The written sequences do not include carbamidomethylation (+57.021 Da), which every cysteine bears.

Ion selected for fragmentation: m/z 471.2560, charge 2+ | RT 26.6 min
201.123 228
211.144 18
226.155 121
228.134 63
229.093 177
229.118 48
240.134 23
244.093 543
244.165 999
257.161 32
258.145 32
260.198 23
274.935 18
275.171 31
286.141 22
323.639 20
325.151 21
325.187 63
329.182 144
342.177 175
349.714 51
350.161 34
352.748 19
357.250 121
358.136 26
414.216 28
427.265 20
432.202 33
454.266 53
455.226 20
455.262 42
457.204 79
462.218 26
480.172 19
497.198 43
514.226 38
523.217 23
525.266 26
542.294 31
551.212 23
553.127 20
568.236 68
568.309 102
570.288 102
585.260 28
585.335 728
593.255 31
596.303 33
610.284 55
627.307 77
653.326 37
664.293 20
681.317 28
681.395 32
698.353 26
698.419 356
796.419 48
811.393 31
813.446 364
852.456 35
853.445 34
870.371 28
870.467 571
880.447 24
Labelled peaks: y2 +PK 244.165 | y3 +L 357.250 | y5 +NN 585.335 | y6 +I 698.419 | y6++ 349.714 | y7 +D 813.446 | y8 +G 870.467 | b3 +AGD 244.093 | b6 +INN 585.260 | b7 +L 698.353 | y2-H2O 226.155 | y4-NH3 454.266 | y5-NH3 568.309 | y6-NH3 681.395 | y7-NH3 796.419 | y8-H2O 852.456 | y8-NH3 853.445 | b6-NH3 568.236 | b7-NH3 681.317 | DI-CO internal 201.123 | LP internal 211.144 | IN internal 228.134 | NN internal 229.093 | DI internal 229.118 | GDI internal 286.141 | NLP internal 325.187 | INN internal 342.177 | INNL internal 455.262 | DINN internal 457.204
Call: AGDINNLPK
Assignment confidence: 0.99
Mods: none
Molecular formula: C40H68N12O14
Calculated mass: 940.4978 Da
Mass error: -0.4 ppm
Bond coverage: 6 of 8
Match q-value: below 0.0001
Source protein: E3 ubiquitin-protein ligase RSP5 (RSP5, G0S9J5)
Species: Chaetomium thermophilum
Observed mass: 940.497 Da
Order taken from the database: P8-K9

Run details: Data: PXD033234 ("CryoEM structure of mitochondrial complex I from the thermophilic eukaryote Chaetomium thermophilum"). The origin of the sample is Thermochaetoides thermophila. Experimental condition: material: purified mitochondrial complex I. Peptides were generated by digestion with trypsin. Spectra from Orbitrap Fusion Lumos, fragmentation method HCD.